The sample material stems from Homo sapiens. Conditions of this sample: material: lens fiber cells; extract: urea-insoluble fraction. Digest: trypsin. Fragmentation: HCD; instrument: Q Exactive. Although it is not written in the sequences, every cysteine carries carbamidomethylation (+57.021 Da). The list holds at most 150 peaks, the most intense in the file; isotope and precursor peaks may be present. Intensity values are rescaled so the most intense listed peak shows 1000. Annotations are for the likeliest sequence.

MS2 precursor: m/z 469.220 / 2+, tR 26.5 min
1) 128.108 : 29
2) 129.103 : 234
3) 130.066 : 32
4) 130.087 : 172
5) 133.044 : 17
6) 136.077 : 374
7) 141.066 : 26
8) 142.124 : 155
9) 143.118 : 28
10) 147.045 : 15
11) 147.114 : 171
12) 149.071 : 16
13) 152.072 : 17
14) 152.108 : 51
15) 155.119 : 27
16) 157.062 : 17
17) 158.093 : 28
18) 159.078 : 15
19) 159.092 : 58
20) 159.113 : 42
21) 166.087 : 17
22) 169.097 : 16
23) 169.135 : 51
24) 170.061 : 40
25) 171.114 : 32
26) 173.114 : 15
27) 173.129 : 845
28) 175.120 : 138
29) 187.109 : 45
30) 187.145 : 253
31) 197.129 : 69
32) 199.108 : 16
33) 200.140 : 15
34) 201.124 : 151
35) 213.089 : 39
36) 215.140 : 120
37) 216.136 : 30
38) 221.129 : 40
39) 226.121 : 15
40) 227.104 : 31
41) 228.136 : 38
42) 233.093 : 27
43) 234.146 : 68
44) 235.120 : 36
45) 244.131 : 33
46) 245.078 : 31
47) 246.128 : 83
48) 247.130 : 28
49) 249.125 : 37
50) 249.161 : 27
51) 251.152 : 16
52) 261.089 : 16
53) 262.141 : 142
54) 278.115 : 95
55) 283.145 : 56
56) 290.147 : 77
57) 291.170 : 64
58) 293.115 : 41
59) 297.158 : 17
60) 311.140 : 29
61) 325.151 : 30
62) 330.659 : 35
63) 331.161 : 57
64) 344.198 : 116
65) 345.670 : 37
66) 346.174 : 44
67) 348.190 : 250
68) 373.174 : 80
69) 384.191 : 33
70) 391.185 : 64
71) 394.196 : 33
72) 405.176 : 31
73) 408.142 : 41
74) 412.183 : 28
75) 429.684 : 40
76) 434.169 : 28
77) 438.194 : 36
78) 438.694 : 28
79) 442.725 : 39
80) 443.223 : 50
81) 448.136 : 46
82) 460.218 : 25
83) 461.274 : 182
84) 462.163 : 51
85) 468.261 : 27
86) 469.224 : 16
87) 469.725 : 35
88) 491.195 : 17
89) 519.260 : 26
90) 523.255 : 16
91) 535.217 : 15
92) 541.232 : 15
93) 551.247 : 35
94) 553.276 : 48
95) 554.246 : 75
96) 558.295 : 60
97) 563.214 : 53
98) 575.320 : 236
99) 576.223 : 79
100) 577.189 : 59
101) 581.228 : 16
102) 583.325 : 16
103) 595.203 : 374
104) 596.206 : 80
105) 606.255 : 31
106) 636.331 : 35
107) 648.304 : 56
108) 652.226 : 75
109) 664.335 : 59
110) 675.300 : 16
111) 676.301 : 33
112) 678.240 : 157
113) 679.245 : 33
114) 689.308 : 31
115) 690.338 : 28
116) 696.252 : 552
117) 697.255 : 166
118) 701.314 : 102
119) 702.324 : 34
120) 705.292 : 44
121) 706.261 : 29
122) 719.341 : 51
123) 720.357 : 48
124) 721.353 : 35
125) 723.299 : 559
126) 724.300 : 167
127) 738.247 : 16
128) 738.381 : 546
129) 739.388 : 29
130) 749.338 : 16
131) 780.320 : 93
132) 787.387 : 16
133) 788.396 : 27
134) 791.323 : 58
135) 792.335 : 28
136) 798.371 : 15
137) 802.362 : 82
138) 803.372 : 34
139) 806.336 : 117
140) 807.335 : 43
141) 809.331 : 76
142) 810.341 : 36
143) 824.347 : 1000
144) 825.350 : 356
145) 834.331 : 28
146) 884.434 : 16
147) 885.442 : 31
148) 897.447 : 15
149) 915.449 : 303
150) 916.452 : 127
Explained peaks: none
What it could be: not identified